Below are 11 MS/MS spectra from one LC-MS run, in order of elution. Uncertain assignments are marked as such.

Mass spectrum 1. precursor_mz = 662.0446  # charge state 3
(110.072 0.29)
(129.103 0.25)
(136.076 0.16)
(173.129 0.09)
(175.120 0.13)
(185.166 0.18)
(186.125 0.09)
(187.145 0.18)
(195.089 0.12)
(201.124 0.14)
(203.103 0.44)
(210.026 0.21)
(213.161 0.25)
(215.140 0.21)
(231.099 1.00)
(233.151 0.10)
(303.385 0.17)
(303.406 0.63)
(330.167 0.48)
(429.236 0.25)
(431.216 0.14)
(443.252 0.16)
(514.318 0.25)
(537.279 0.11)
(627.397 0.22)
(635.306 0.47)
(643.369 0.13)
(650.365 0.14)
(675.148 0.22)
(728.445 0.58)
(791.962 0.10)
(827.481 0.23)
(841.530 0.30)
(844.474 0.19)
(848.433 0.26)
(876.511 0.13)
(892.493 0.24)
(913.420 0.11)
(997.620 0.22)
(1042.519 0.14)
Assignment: TEVAGEGKNVGVITLNRPK picked at isotope +2 90%
Molecular formula: C85H148N26O28
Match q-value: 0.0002
Interpreted peaks:
(110.072 0.29) ?
(129.103 0.25) y1-H2O
(136.076 0.16) ?
(173.129 0.09) ?
(175.120 0.13) ?
(185.166 0.18) ?
(186.125 0.09) ?
(187.145 0.18) ?
(195.089 0.12) ?
(201.124 0.14) ?
(203.103 0.44) a2
(210.026 0.21) ?
(213.161 0.25) ?
(215.140 0.21) ?
(231.099 1.00) b2
(233.151 0.10) ?
(303.385 0.17) ?
(303.406 0.63) ?
(330.167 0.48) b3
(429.236 0.25) ?
(431.216 0.14) ?
(443.252 0.16) ?
(514.318 0.25) ?
(537.279 0.11) ?
(627.397 0.22) y5
(635.306 0.47) ?
(643.369 0.13) ?
(650.365 0.14) ?
(675.148 0.22) ?
(728.445 0.58) y6
(791.962 0.10) ?
(827.481 0.23) ?
(841.530 0.30) y7
(844.474 0.19) ?
(848.433 0.26) ?
(876.511 0.13) y17^2+
(892.493 0.24) ?
(913.420 0.11) ?
(997.620 0.22) y9
(1042.519 0.14) b11

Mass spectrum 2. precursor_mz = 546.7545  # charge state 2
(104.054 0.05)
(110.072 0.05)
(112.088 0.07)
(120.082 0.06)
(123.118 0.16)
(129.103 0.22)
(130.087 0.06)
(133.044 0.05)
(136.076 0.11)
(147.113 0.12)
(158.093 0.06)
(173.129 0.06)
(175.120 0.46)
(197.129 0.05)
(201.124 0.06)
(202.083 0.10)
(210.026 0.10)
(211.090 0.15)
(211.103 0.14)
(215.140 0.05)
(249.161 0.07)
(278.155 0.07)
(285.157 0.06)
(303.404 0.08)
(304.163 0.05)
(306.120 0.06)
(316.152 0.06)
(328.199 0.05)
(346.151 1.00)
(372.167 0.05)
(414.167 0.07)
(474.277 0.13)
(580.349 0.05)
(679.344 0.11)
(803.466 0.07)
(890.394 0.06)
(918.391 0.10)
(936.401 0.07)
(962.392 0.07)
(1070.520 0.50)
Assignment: IYDEFVER + a sodium ion in place of a proton (+21.982 Da) (site open) 35%; alternatively another sequence or form 65%
Interpreted peaks:
(104.054 0.05) ?
(110.072 0.05) ?
(112.088 0.07) imm R-NH3
(120.082 0.06) imm F
(123.118 0.16) ?
(129.103 0.22) ?
(130.087 0.06) ?
(133.044 0.05) ?
(136.076 0.11) imm Y
(147.113 0.12) ?
(158.093 0.06) y1-NH3
(173.129 0.06) ?
(175.120 0.46) y1
(197.129 0.05) ?
(201.124 0.06) ?
(202.083 0.10) ?
(210.026 0.10) ?
(211.090 0.15) ?
(211.103 0.14) ?
(215.140 0.05) ?
(249.161 0.07) a2
(278.155 0.07) ?
(285.157 0.06) ?
(303.404 0.08) ?
(304.163 0.05) y2
(306.120 0.06) ?
(316.152 0.06) ?
(328.199 0.05) ?
(346.151 1.00) ?
(372.167 0.05) ?
(414.167 0.07) b3
(474.277 0.13) ?
(580.349 0.05) ?
(679.344 0.11) y5
(803.466 0.07) ?
(890.394 0.06) a7
(918.391 0.10) b7
(936.401 0.07) ?
(962.392 0.07) y7-NH3
(1070.520 0.50) ?

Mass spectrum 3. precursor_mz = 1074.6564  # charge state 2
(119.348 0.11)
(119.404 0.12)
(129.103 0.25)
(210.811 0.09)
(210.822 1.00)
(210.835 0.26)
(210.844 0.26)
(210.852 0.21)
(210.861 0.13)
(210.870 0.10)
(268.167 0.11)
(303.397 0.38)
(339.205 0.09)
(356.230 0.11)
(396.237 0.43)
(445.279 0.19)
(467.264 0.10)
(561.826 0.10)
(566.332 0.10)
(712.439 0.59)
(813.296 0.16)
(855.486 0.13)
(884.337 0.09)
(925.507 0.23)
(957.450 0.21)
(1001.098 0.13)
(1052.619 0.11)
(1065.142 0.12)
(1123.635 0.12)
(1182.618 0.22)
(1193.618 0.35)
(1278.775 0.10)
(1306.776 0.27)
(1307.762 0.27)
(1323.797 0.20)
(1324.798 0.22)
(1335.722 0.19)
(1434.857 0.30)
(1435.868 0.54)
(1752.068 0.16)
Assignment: AAPRPPPPAPVAALKPAVAQVK picked at isotope +2 90%
Molecular formula: C100H168N28O24
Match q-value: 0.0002
Interpreted peaks:
(119.348 0.11) ?
(119.404 0.12) ?
(129.103 0.25) y1-H2O
(210.811 0.09) ?
(210.822 1.00) ?
(210.835 0.26) ?
(210.844 0.26) ?
(210.852 0.21) ?
(210.861 0.13) ?
(210.870 0.10) ?
(268.167 0.11) internal-APV
(303.397 0.38) ?
(339.205 0.09) internal-APVA
(356.230 0.11) y3-H2O
(396.237 0.43) b4
(445.279 0.19) y4
(467.264 0.10) internal-PAVAQ
(561.826 0.10) b12^2+
(566.332 0.10) internal-PAVAQV
(712.439 0.59) y7
(813.296 0.16) ?
(855.486 0.13) b9
(884.337 0.09) ?
(925.507 0.23) ?
(957.450 0.21) ?
(1001.098 0.13) ?
(1052.619 0.11) ?
(1065.142 0.12) precursor-NH3^2+
(1123.635 0.12) ?
(1182.618 0.22) ?
(1193.618 0.35) ?
(1278.775 0.10) a14
(1306.776 0.27) b14
(1307.762 0.27) ?
(1323.797 0.20) ?
(1324.798 0.22) ?
(1335.722 0.19) ?
(1434.857 0.30) b15
(1435.868 0.54) b15 13C
(1752.068 0.16) ?

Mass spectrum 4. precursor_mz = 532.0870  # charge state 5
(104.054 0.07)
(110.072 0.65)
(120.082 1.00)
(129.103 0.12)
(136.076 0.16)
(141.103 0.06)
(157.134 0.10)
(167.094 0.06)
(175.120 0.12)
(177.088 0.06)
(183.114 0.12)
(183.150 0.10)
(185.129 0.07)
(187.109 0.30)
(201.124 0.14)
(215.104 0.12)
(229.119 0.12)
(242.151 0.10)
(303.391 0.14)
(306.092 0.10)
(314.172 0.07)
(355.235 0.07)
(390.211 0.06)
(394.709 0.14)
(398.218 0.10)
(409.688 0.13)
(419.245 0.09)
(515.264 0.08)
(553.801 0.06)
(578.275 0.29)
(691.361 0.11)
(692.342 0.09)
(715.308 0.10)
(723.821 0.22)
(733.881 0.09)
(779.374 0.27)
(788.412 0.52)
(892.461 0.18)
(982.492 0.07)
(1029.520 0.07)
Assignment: LDVDPAKVNVHGGAVSIGHPIGMSGAR picked at isotope +2 90%
Molecular formula: C114H188N36O35S
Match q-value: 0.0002
Interpreted peaks:
(104.054 0.07) imm M
(110.072 0.65) imm H
(120.082 1.00) ?
(129.103 0.12) ?
(136.076 0.16) ?
(141.103 0.06) ?
(157.134 0.10) ?
(167.094 0.06) ?
(175.120 0.12) y1
(177.088 0.06) ?
(183.114 0.12) ?
(183.150 0.10) ?
(185.129 0.07) ?
(187.109 0.30) ?
(201.124 0.14) a2
(215.104 0.12) ?
(229.119 0.12) b2
(242.151 0.10) ?
(303.391 0.14) ?
(306.092 0.10) ?
(314.172 0.07) ?
(355.235 0.07) ?
(390.211 0.06) y4
(394.709 0.14) y8^2+
(398.218 0.10) ?
(409.688 0.13) ?
(419.245 0.09) ?
(515.264 0.08) ?
(553.801 0.06) ?
(578.275 0.29) y6
(691.361 0.11) y7
(692.342 0.09) ?
(715.308 0.10) ?
(723.821 0.22) ?
(733.881 0.09) y16^2+
(779.374 0.27) ?
(788.412 0.52) y8
(892.461 0.18) ?
(982.492 0.07) y10
(1029.520 0.07) ?

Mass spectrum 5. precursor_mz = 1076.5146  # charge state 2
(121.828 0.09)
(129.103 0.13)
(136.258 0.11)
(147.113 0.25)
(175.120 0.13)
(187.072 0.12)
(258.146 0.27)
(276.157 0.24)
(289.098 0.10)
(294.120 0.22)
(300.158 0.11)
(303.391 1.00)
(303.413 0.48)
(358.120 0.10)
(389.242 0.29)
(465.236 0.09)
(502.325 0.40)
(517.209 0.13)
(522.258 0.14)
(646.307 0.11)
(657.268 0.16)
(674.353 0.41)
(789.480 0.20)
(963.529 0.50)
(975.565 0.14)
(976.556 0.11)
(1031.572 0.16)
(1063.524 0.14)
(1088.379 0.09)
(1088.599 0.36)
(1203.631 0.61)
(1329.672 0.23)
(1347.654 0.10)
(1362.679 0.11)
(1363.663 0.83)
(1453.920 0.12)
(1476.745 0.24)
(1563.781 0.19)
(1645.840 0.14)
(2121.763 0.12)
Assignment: GELGC(+57.02)ASIC(+57.02)N(+0.98)GGGGASSILIEK picked at isotope +1 90%
Molecular formula: C87H147N25O34S2
Interpreted peaks:
(121.828 0.09) ?
(129.103 0.13) y1-H2O
(136.258 0.11) ?
(147.113 0.25) y1
(175.120 0.13) ?
(187.072 0.12) b2
(258.146 0.27) y2-H2O
(276.157 0.24) y2
(289.098 0.10) internal-GC(+57.02)A
(294.120 0.22) ?
(300.158 0.11) b3
(303.391 1.00) ?
(303.413 0.48) ?
(358.120 0.10) ?
(389.242 0.29) y3
(465.236 0.09) ?
(502.325 0.40) y4
(517.209 0.13) b5
(522.258 0.14) ?
(646.307 0.11) ?
(657.268 0.16) b7-H2O
(674.353 0.41) ?
(789.480 0.20) y7
(963.529 0.50) ?
(975.565 0.14) ?
(976.556 0.11) ?
(1031.572 0.16) y11
(1063.524 0.14) ?
(1088.379 0.09) ?
(1088.599 0.36) y12
(1203.631 0.61) y13
(1329.672 0.23) ?
(1347.654 0.10) ?
(1362.679 0.11) ?
(1363.663 0.83) y14
(1453.920 0.12) ?
(1476.745 0.24) y15
(1563.781 0.19) y16
(1645.840 0.14) ?
(2121.763 0.12) ?

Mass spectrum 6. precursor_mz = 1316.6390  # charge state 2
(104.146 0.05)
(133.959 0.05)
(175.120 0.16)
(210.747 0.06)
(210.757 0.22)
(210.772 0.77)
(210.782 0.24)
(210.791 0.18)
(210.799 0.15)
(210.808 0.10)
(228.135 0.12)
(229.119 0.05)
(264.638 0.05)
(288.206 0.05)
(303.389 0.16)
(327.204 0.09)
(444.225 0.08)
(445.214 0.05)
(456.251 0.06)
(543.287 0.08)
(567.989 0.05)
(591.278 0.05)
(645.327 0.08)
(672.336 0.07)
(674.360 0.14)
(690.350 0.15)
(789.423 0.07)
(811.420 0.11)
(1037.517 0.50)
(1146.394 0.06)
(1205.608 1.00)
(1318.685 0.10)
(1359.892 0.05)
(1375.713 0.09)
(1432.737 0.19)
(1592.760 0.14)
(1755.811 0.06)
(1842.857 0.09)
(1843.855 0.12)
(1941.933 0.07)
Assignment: GAVVESFVSYC(+57.02)GGLPAPEHSNNALR picked at isotope +1 99%
Molecular formula: C114H175N33O37S
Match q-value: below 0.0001
Interpreted peaks:
(104.146 0.05) ?
(133.959 0.05) ?
(175.120 0.16) y1
(210.747 0.06) ?
(210.757 0.22) ?
(210.772 0.77) ?
(210.782 0.24) ?
(210.791 0.18) ?
(210.799 0.15) ?
(210.808 0.10) ?
(228.135 0.12) b3
(229.119 0.05) internal-VE
(264.638 0.05) ?
(288.206 0.05) y2
(303.389 0.16) ?
(327.204 0.09) b4
(444.225 0.08) ?
(445.214 0.05) ?
(456.251 0.06) b5
(543.287 0.08) b6
(567.989 0.05) ?
(591.278 0.05) ?
(645.327 0.08) ?
(672.336 0.07) b7-H2O
(674.360 0.14) y6
(690.350 0.15) b7
(789.423 0.07) b8
(811.420 0.11) y7
(1037.517 0.50) y9
(1146.394 0.06) ?
(1205.608 1.00) y11
(1318.685 0.10) y12
(1359.892 0.05) ?
(1375.713 0.09) y13
(1432.737 0.19) y14
(1592.760 0.14) y15
(1755.811 0.06) y16
(1842.857 0.09) y17
(1843.855 0.12) y17 13C
(1941.933 0.07) y18

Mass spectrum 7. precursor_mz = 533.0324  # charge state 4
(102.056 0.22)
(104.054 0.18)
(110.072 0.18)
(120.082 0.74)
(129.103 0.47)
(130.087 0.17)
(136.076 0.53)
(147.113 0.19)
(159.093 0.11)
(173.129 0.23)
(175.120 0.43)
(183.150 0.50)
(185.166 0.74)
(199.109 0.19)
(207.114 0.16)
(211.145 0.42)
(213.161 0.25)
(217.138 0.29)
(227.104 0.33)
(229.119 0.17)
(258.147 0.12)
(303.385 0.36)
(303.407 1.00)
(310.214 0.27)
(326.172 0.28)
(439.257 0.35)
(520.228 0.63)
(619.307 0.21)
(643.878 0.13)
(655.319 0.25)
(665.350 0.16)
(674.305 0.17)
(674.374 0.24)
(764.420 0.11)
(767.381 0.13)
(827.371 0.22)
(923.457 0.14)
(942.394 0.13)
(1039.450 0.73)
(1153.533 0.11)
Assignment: IVPIVEPEVLPDGDHDLDR picked at isotope +1 90%
Molecular formula: C94H150N24O32
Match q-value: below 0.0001
Interpreted peaks:
(102.056 0.22) imm E
(104.054 0.18) ?
(110.072 0.18) imm H
(120.082 0.74) ?
(129.103 0.47) ?
(130.087 0.17) ?
(136.076 0.53) ?
(147.113 0.19) ?
(159.093 0.11) ?
(173.129 0.23) ?
(175.120 0.43) y1
(183.150 0.50) ?
(185.166 0.74) a2
(199.109 0.19) ?
(207.114 0.16) ?
(211.145 0.42) ?
(213.161 0.25) b2
(217.138 0.29) ?
(227.104 0.33) ?
(229.119 0.17) ?
(258.147 0.12) ?
(303.385 0.36) ?
(303.407 1.00) ?
(310.214 0.27) b3
(326.172 0.28) internal-VEP
(439.257 0.35) internal-PIVE
(520.228 0.63) y9^2+
(619.307 0.21) ?
(643.878 0.13) ?
(655.319 0.25) y5
(665.350 0.16) internal-PIVEPE
(674.305 0.17) ?
(674.374 0.24) ?
(764.420 0.11) ?
(767.381 0.13) ?
(827.371 0.22) y7
(923.457 0.14) ?
(942.394 0.13) y8
(1039.450 0.73) y9
(1153.533 0.11) ?

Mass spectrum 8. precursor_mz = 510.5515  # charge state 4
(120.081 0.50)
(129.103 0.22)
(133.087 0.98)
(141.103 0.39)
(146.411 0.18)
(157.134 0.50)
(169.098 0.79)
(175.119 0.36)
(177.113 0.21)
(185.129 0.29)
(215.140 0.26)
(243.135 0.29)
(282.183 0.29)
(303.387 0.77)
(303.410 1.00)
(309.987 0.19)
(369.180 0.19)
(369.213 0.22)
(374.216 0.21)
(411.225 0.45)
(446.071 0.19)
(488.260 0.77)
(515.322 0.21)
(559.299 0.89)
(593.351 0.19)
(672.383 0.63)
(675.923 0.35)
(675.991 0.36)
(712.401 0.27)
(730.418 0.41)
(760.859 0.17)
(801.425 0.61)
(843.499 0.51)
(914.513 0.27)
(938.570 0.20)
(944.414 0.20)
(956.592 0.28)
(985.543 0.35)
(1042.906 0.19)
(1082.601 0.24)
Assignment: KISSVQSIIPALELANAQR picked at isotope +1 99%
Molecular formula: C89H156N26O28
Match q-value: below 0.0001
Interpreted peaks:
(120.081 0.50) ?
(129.103 0.22) ?
(133.087 0.98) ?
(141.103 0.39) ?
(146.411 0.18) ?
(157.134 0.50) ?
(169.098 0.79) ?
(175.119 0.36) y1
(177.113 0.21) ?
(185.129 0.29) ?
(215.140 0.26) ?
(243.135 0.29) ?
(282.183 0.29) internal-IPA
(303.387 0.77) ?
(303.410 1.00) ?
(309.987 0.19) ?
(369.180 0.19) ?
(369.213 0.22) ?
(374.216 0.21) y3
(411.225 0.45) internal-PALE
(446.071 0.19) ?
(488.260 0.77) y4
(515.322 0.21) b5
(559.299 0.89) y5
(593.351 0.19) ?
(672.383 0.63) y6
(675.923 0.35) ?
(675.991 0.36) ?
(712.401 0.27) b7-H2O
(730.418 0.41) b7
(760.859 0.17) ?
(801.425 0.61) y7
(843.499 0.51) b8
(914.513 0.27) y8
(938.570 0.20) b9-H2O
(944.414 0.20) ?
(956.592 0.28) b9
(985.543 0.35) y9
(1042.906 0.19) ?
(1082.601 0.24) y10

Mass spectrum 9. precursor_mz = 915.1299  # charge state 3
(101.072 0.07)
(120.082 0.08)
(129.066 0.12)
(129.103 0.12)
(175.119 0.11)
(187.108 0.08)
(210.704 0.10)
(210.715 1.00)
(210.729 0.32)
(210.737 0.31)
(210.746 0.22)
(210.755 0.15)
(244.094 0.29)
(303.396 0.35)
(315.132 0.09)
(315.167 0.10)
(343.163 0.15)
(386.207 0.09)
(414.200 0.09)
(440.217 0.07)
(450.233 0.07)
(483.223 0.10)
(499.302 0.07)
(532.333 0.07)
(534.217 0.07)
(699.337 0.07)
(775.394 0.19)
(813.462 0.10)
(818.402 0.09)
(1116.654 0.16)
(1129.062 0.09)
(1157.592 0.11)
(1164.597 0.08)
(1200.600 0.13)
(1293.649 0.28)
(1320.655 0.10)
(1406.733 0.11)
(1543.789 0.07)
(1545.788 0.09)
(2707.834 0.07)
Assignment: GADVAAGEAGGITQHIGAFTVTLENGER picked at isotope +2 90%
Molecular formula: C116H185N35O42
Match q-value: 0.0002
Interpreted peaks:
(101.072 0.07) a2
(120.082 0.08) imm F
(129.066 0.12) b2
(129.103 0.12) ?
(175.119 0.11) y1
(187.108 0.08) ?
(210.704 0.10) ?
(210.715 1.00) ?
(210.729 0.32) ?
(210.737 0.31) ?
(210.746 0.22) ?
(210.755 0.15) ?
(244.094 0.29) b3
(303.396 0.35) ?
(315.132 0.09) internal-GEAG
(315.167 0.10) a4
(343.163 0.15) b4
(386.207 0.09) a5
(414.200 0.09) b5
(440.217 0.07) ?
(450.233 0.07) y8-H2O^2+
(483.223 0.10) ?
(499.302 0.07) ?
(532.333 0.07) ?
(534.217 0.07) ?
(699.337 0.07) ?
(775.394 0.19) ?
(813.462 0.10) ?
(818.402 0.09) y7
(1116.654 0.16) ?
(1129.062 0.09) y22^2+
(1157.592 0.11) ?
(1164.597 0.08) y23^2+
(1200.600 0.13) ?
(1293.649 0.28) y12
(1320.655 0.10) ?
(1406.733 0.11) y13
(1543.789 0.07) y14
(1545.788 0.09) ?
(2707.834 0.07) ?

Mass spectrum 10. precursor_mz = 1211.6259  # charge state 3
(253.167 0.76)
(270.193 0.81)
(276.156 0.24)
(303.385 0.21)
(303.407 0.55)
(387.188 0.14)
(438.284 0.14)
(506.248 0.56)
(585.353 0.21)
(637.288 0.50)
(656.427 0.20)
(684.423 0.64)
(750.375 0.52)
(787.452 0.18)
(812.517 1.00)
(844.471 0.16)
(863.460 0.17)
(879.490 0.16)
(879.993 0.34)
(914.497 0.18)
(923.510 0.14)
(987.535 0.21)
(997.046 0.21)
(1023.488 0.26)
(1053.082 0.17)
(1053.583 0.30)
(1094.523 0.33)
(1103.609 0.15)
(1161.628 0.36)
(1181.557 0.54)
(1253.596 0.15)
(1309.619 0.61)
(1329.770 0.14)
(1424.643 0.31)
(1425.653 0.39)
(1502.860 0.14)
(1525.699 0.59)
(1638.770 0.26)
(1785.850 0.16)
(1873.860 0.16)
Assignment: LRPAFVKPYGTVTAANASFLTDGASAC(+57.02)IIMTEEK picked at isotope +3 65%; alternatively LRPAFVKPYGTVTAAN(+0.98)ASFLTDGASAC(+57.02)IIMTEEK picked at isotope +2 35%
Deamidation and a 13C precursor both add about 1 Da.
Interpreted peaks for the first candidate:
(253.167 0.76) b2-NH3
(270.193 0.81) b2
(276.156 0.24) y2
(303.385 0.21) ?
(303.407 0.55) ?
(387.188 0.14) y3-H2O
(438.284 0.14) b4
(506.248 0.56) y4
(585.353 0.21) b5
(637.288 0.50) y5
(656.427 0.20) a6
(684.423 0.64) b6
(750.375 0.52) y6
(787.452 0.18) ?
(812.517 1.00) b7
(844.471 0.16) ?
(863.460 0.17) y7
(879.490 0.16) b17^2+
(879.993 0.34) b17^2+ 13C
(914.497 0.18) b18-NH3^2+
(923.510 0.14) ?
(987.535 0.21) b19-H2O^2+
(997.046 0.21) ?
(1023.488 0.26) y8
(1053.082 0.17) b20^2+
(1053.583 0.30) b20^2+ 13C
(1094.523 0.33) y9
(1103.609 0.15) b21^2+
(1161.628 0.36) ?
(1181.557 0.54) y10
(1253.596 0.15) ?
(1309.619 0.61) y12
(1329.770 0.14) b12
(1424.643 0.31) y13
(1425.653 0.39) y13 13C
(1502.860 0.14) ?
(1525.699 0.59) y14
(1638.770 0.26) y15
(1785.850 0.16) y16
(1873.860 0.16) ?

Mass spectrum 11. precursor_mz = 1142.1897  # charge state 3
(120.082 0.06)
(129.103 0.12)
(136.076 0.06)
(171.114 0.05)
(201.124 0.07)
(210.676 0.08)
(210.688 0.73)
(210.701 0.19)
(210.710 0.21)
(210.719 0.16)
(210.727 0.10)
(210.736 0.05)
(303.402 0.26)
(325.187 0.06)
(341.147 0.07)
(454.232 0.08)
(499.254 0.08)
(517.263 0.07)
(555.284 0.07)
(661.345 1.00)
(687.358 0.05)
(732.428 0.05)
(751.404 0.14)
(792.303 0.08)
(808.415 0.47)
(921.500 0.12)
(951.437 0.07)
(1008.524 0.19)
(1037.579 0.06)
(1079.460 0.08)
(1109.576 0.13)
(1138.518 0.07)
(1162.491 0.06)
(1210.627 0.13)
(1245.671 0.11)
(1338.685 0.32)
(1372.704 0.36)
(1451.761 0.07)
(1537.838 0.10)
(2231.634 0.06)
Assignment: GVDSISC(+57.02)TGMATIC(+57.02)N(+0.98)M(+15.99)GAEIGATTSLFPFNQR picked at isotope +1 75%; alternatively GVDSISC(+57.02)TGMATIC(+57.02)NM(+15.99)GAEIGATTSLFPFNQR picked at isotope +2 15%
Deamidation and a 13C precursor both add about 1 Da.
Interpreted peaks for the first candidate:
(120.082 0.06) imm F
(129.103 0.12) a2
(136.076 0.06) ?
(171.114 0.05) internal-IG
(201.124 0.07) internal-SI
(210.676 0.08) ?
(210.688 0.73) ?
(210.701 0.19) ?
(210.710 0.21) ?
(210.719 0.16) ?
(210.727 0.10) ?
(210.736 0.05) ?
(303.402 0.26) ?
(325.187 0.06) ?
(341.147 0.07) b4-H2O
(454.232 0.08) b5-H2O
(499.254 0.08) ?
(517.263 0.07) ?
(555.284 0.07) ?
(661.345 1.00) y5
(687.358 0.05) ?
(732.428 0.05) ?
(751.404 0.14) ?
(792.303 0.08) ?
(808.415 0.47) y6
(921.500 0.12) y7
(951.437 0.07) ?
(1008.524 0.19) y8
(1037.579 0.06) ?
(1079.460 0.08) b11
(1109.576 0.13) y9
(1138.518 0.07) ?
(1162.491 0.06) b12-H2O
(1210.627 0.13) y10
(1245.671 0.11) ?
(1338.685 0.32) y12
(1372.704 0.36) ?
(1451.761 0.07) y13
(1537.838 0.10) ?
(2231.634 0.06) ?

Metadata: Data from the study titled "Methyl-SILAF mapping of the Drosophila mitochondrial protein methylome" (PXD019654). The sample originates from Drosophila melanogaster. For digestion, trypsin was used. The technique used to fragment the peptides was HCD.